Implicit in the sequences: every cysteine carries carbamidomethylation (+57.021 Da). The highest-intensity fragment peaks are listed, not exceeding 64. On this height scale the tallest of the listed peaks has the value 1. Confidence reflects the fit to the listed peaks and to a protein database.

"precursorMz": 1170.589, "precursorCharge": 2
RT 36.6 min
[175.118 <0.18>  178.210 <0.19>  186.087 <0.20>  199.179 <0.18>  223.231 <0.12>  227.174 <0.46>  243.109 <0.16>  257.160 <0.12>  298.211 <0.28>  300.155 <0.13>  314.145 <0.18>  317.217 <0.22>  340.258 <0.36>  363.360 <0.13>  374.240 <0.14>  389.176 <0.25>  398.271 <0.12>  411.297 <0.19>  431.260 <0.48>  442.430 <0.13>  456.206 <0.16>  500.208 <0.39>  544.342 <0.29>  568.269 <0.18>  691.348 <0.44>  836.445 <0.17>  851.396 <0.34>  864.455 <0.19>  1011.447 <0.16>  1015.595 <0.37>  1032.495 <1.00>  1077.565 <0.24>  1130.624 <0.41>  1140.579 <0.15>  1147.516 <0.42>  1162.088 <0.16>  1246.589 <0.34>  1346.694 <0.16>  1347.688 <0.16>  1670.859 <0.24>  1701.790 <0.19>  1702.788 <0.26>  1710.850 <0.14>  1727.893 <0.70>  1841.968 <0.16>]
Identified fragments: 175.118 y1, 691.348 y6, 1032.495 y9, 1147.516 y10, 1246.589 y11, 1701.790 y15, 851.396 y15++, 227.174 b2, 340.258 b3, 411.297 b4, 1077.565 b10-NH3, 199.179 a2, 1162.088 p-NH3++, 298.211 LLA internal, 300.155 AID internal, 456.206 DPDK internal, 1702.788 y15 iso1
Matches:
1. ILLAIDPDKDVDGFHPTNFGR (confidence 90%)
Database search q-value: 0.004; Source protein: Bifunctional protein FolD (folD, A5FNE3); Protein positions: 108-128; Protein's organism: Flavobacterium johnsoniae

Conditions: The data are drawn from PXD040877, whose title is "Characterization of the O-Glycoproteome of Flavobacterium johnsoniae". The analysed material came from Flavobacterium johnsoniae UW101. Sample details: strain: UW101; material: soluble fraction; extract: SDS-PAGE gel bands, trypsin digest. Proteins were digested with trypsin. Spectrometer: Orbitrap Fusion Lumos.